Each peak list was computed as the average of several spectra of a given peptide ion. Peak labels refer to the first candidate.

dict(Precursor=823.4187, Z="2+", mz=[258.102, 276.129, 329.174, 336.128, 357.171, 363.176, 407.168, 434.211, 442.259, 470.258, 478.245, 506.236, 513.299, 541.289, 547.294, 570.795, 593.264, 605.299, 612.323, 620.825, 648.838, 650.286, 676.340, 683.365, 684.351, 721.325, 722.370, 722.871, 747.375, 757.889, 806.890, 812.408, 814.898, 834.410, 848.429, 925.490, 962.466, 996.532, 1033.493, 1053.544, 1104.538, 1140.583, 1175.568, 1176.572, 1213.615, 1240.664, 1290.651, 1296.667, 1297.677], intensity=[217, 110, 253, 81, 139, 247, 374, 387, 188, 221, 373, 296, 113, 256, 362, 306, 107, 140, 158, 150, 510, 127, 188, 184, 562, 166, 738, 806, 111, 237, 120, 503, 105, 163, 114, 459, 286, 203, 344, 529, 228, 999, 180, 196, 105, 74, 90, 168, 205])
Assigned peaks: 1140.583 -> y11 | 722.871 -> y14++ iso1 | 722.370 -> y14++ | 684.351 -> y6 | 1053.544 -> y10 | 648.838 -> y13++ | 812.408 -> y7 | 925.490 -> y8 | 434.211 -> y4 | 407.168 -> b4 | 478.245 -> a5 | 547.294 -> y5 | 570.795 -> y11++ | 506.236 -> b5 | 962.466 -> b10 | 329.174 -> internal SGAI | 363.176 -> y3 | 757.889 -> y15++ | 1297.677 -> y13 iso1 | 996.532 -> y9 | 1296.667 -> y13 | 721.325 -> b8 | 834.410 -> b9 | 650.286 -> b7 | 276.129 -> internal AFG | 593.264 -> b6 | 814.898 -> precursor-NH3++
Ranked matches:
1. MAFGVSGAIQHLAGMR, 99%
Modifications: none | Calculated monoisotopic mass: 1644.8229 Da | Share of listed intensity explained: 73% | Cleavages seen: 13 of 15

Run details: Sample origin: Zea mays. Acquired with CID fragmentation.